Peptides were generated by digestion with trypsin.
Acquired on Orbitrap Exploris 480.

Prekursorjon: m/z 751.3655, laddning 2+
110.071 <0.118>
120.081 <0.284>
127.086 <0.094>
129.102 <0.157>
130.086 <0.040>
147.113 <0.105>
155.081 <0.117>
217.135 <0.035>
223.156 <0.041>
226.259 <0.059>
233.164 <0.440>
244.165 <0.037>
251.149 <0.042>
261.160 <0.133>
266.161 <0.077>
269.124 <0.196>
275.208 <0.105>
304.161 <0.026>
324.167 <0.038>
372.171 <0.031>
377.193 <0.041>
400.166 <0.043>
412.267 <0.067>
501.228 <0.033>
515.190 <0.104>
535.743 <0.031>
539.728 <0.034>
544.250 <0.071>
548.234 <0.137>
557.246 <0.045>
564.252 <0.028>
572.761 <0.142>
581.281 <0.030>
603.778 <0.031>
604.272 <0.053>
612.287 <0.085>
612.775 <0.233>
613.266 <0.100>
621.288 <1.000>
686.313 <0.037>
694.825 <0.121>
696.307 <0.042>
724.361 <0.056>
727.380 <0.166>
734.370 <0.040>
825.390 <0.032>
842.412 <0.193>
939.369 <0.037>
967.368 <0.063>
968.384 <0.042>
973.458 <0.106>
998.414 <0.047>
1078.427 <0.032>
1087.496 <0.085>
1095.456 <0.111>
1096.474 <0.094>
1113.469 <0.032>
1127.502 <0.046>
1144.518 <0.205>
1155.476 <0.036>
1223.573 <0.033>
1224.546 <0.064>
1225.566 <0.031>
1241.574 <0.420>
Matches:
1) IFPGNMDNNSHKK: near certain
Molecular formula: C64H100N20O20S | Theoretical neutral mass: 1500.7143 Da | Precursor error: +1.4 ppm | Bond coverage: 10 of 12 | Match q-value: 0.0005 | Neutral mass: 1500.716 Da
Peak labels:
- 110.071: imm. H
- 120.081: imm. F
- 127.086: int. PG-CO
- 129.102: y1-H2O
- 130.086: y1-NH3
- 147.113: y1
- 155.081: int. PG
- 233.164: a2
- 261.160: b2
- 266.161: int. HK
- 269.124: int. PGN
- 275.208: y2
- 400.166: int. PGNM
- 412.267: y3
- 515.190: int. PGNMD
- 535.743: y9-NH3 2+
- 544.250: y9 2+
- 564.252: y10-NH3 2+
- 572.761: y10 2+
- 612.287: y11-H2O 2+
- 612.775: y11-NH3 2+
- 621.288: y11 2+
- 686.313: y12-NH3 2+
- 694.825: y12 2+
- 727.380: y6
- 825.390: y7-NH3
- 842.412: y7
- 973.458: y8
- 1087.496: y9
- 1127.502: y10-NH3
- 1144.518: y10
- 1223.573: y11-H2O
- 1224.546: y11-NH3
- 1241.574: y11